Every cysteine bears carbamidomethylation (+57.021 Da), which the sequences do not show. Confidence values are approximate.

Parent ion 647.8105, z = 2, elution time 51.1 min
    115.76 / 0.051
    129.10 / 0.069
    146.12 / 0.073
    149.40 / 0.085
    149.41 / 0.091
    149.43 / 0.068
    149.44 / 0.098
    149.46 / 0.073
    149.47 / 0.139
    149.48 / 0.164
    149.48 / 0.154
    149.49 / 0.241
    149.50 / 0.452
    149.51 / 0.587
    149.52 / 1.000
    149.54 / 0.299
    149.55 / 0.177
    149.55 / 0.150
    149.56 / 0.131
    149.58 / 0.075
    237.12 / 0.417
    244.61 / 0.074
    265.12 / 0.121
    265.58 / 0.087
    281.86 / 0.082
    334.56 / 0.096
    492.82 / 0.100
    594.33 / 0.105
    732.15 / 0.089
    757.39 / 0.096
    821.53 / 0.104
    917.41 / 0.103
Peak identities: 594.33 y5, 757.39 y6 +Y, 917.41 y7 +C, 265.12 b2 +TY, 129.10 y1-H2O, 237.12 a2
Sequences that fit:
1. TYLCYVYQGK, probability 90%
Modifications: only the fixed ones
Formula: C60H87N13O17S
Monoisotopic mass: 1293.6064 Da
Precursor error: +0.1 ppm
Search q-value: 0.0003
Protein match: Splicing factor 3B subunit 3, putative (PBANKA_1449400, A0A509ASK5)
Species: Plasmodium berghei
Neutral mass: 1293.606 Da
Order taken from the database: T1-Y2, V6-K10

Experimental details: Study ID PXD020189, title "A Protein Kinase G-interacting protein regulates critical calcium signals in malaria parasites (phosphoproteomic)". The sample was prepared from Plasmodium berghei ANKA. The study examines how the cGMP-dependent protein kinase PKG controls calcium signals in malaria parasites through its partner protein ICM1. Phosphoproteomic analysis in Plasmodium berghei gametocytes maps a densely phosphorylated ICM1 region whose phosphorylation depends on PKG activity. Sample conditions: strain: ANKA. Digestion was done with trypsin. Note that the instrument was Orbitrap Fusion Lumos.